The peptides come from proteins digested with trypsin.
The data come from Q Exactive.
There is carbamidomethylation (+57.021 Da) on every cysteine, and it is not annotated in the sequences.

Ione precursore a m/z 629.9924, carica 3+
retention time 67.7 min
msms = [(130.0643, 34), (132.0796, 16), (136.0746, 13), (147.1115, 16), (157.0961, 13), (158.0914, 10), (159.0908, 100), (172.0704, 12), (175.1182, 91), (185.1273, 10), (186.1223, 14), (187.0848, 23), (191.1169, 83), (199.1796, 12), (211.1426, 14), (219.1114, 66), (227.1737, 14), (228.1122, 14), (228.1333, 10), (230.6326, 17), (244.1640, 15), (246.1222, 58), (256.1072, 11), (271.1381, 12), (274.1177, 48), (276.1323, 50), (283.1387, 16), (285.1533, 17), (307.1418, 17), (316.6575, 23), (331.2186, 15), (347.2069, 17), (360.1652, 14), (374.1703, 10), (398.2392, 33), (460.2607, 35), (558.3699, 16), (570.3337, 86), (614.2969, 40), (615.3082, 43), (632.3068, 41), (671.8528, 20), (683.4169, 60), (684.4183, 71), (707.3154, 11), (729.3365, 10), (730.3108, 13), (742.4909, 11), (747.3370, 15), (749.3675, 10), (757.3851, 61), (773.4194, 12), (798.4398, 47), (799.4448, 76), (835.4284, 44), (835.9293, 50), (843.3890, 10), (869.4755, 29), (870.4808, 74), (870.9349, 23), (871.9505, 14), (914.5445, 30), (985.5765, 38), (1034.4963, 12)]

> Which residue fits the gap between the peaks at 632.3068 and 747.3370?
The peaks are 115.0302 apart, matching asparagine (N) with deamidation with residue mass 115.0269.

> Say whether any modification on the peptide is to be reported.
Yes, it bears deamidation on N13.

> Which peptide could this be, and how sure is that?
FAGVGNIAAQVLN[+0.9840]GDERR (high)

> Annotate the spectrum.
y1 = 175.1182; a2 = 191.1169; b2 = 219.1114; y14(2+) = 757.3851; y16(2+)+i = 835.9293; b3 = 276.1323; y16(2+) = 835.4284; y11(2+) = 615.3082; y5 = 632.3068; y5-H2O = 614.2969; y3 = 460.2607; y5(2+) = 316.6575; y12(2+) = 671.8528; GNI internal = 285.1533; y3(2+) = 230.6326; y2 = 331.2186; y6 = 747.3370; y6-NH3 = 730.3108; VGN internal = 271.1381; y7-NH3 = 843.3890; AGV internal = 228.1333; y1-NH3 = 158.0914; y6(2+) = 374.1703

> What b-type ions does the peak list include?
b2 and b3.

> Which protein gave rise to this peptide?
Putative anti-sigma regulatory factor, serine/threonine protein kinase (NITMOv2_2684, A0A0K2GDR4), residues 237 to 254.

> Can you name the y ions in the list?
y1, y2, y3, y5, y6, y11, y12, y14 and y16.

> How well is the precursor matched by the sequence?
m/z calculated: 629.9939. Resulting error: -2.4 ppm.